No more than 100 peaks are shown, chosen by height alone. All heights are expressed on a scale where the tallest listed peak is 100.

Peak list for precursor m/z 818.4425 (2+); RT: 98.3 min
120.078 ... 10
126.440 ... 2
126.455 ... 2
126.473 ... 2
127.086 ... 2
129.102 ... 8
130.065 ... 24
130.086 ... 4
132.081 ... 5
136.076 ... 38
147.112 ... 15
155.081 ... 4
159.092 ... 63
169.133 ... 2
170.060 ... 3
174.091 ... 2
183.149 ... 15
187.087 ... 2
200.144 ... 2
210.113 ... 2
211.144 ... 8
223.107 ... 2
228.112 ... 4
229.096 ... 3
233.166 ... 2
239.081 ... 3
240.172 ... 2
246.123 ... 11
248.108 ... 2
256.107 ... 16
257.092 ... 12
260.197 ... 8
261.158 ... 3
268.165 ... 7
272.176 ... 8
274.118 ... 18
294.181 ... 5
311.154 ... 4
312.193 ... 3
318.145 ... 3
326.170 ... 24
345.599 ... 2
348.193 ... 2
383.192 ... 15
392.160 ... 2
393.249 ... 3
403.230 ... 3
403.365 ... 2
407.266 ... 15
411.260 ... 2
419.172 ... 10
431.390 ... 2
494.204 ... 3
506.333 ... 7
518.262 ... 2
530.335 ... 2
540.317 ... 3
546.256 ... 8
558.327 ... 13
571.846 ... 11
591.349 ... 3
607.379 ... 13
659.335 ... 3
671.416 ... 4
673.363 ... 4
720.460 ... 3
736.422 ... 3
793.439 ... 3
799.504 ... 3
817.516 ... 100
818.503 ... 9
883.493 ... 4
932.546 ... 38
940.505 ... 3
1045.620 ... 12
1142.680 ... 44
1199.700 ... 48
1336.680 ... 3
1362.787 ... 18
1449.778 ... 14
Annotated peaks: y1 +K 147.112, y2 +I 260.197, y3 +F 407.266, y4 +V 506.333, y5 +T 607.379, y6 +I 720.460, y8 +DP 932.546, y9 +L 1045.620, y10 +P 1142.680, y10 2+ 571.846, y11 +G 1199.700, y13 +SY 1449.778, b2 +WS 274.118, b4 +YG 494.204, y1-H2O 129.102, y1-NH3 130.086, y7-H2O 799.504, y11-H2O 2+ 591.349, y12-NH3 2+ 673.363, b2-H2O 256.107, b3-H2O 419.172, a2 246.123, GP-CO internal 127.086, GP internal 155.081, PL-CO internal 183.149, PL internal 211.144, FI-CO internal 233.166, FI internal 261.158, GPL internal 268.165, PIT-H2O internal 294.181, PIT internal 312.193, YGP internal 318.145, PLD internal 326.170, TVF internal 348.193, GPLD internal 383.192, PITV internal 411.260, PITVF internal 558.327, PITVFI internal 671.416, immonium F 120.078, immonium Y 136.076, immonium W 159.092
Best match: WSYGPLDPITVFIK (prob. 0.99)
PTMs: none
Elemental formula: C81H118N16O20
Mass error: -0.2 ppm
Explained intensity: 67%
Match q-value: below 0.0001
Protein: Arrestin C-terminal-like domain-containing protein (SMACR_06253, A0A8S8ZBV2)
Protein positions: 206-219
Protein's organism: Sordaria macrospora
Observed mass: 1634.870 Da
Stretches of unproven order: D7-P8

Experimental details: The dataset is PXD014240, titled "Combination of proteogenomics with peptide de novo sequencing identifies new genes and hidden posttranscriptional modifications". Taxonomy: Sordaria macrospora. Sample details: strain: R19027 (wild type); genotype: wild type; genome: PRJNA391581; material: mycelium; time: 7 days; medium: BMM liquid medium; method: trypsin digestion, pH 8. The digestion used trypsin.